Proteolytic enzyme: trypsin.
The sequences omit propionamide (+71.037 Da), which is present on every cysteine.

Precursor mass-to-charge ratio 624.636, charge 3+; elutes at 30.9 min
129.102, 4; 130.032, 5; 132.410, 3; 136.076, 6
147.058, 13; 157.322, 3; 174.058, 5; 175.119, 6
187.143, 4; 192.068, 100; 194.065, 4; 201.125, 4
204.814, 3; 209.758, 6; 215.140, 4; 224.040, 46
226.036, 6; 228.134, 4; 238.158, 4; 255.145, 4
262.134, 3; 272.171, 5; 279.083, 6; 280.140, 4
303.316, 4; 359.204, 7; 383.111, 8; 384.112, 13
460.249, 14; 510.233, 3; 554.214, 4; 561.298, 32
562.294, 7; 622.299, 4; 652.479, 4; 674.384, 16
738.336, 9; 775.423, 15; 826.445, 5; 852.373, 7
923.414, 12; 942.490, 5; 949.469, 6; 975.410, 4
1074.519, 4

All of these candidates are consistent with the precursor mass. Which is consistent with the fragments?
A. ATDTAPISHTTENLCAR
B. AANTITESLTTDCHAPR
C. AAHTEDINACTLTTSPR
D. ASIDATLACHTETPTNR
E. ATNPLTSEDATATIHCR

Best fit: C
Totals of matched b and y ions: 1 for A, 2 for B, 13 for C, 1 for D and 1 for E.

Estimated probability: 99%
Assigned peaks: 175.12 y1, 255.15 y2-17, 262.13 b3-18, 272.17 y2, 280.14 b3, 359.20 y3, 460.25 y4, 510.23 b5, 561.30 y5, 674.38 y6, 738.34 b7, 775.42 y7, 852.37 b8, 923.41 b9, 949.47 y8